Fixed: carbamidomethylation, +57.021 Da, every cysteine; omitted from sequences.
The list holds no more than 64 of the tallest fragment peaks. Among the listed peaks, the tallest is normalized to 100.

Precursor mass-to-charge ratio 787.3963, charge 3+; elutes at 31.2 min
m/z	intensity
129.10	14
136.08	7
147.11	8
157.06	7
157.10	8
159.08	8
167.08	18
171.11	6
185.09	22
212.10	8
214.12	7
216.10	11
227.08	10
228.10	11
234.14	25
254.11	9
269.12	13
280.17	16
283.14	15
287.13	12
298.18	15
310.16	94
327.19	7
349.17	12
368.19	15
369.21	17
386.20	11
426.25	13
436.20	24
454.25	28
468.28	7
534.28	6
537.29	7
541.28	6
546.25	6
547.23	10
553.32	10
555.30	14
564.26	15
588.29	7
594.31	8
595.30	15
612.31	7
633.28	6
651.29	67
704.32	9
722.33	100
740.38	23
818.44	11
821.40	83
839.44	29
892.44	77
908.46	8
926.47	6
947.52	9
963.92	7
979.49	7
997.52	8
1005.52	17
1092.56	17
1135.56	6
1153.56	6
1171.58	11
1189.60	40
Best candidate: GGATVK(bio)VSASSPSLAVASQSDSK
Assignment confidence: high, 90%
Modified residues: biotinylation on K6; Protein's organism: Homo sapiens
Fragment ions: 129.10 = y(1)-H2O, 147.11 = y(1), 157.10 = int. SP-CO, 159.08 = int. SA, 167.08 = int. SP-H2O, 171.11 = int. AV, 185.09 = int. SP, 216.10 = int. SQ, 234.14 = y(2), 269.12 = b(4)-H2O, 280.17 = int. PSL-H2O, 287.13 = b(4), 298.18 = int. PSL, 349.17 = y(3), 368.19 = b(5)-H2O, 369.21 = int. PSLA, 386.20 = b(5), 426.25 = int. VK(bio)-CO, 436.20 = y(4), 454.25 = int. VK(bio), 468.28 = int. PSLAV, 537.29 = int. TVK(bio)-H2O, 541.28 = int. K(bio)VS, 546.25 = y(5)-H2O, 547.23 = y(5)-NH3, 553.32 = int. VK(bio)V, 555.30 = int. TVK(bio), 564.26 = y(5), 595.30 = y(12)^2, 633.28 = y(6)-H2O, 651.29 = y(6), 704.32 = y(7)-H2O, 722.33 = y(7), 740.38 = b(6), 821.40 = y(8), 839.44 = b(7), 892.44 = y(9), 908.46 = b(8)-H2O, 926.47 = b(8), 979.49 = b(9)-H2O, 997.52 = b(9), 1005.52 = y(10), 1092.56 = y(11), 1153.56 = b(11)-H2O, 1171.58 = b(11), 1189.60 = y(12)

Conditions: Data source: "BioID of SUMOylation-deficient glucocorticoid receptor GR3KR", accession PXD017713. Biological source: Homo sapiens. Conditions of this sample: strain: Flp-In 293 T-REx; material: cells; genotype: BirA*-GR3KR SUMOylation-deficient glucocorticoid receptor (K277,293,703R), tetracycline-inducible; treatment: dexamethasone; time: 6 h; extract: Strep-Tactin biotin pull-down. Digestion: trypsin. The spectra come from LTQ Orbitrap Elite, and fragmentation was by HCD.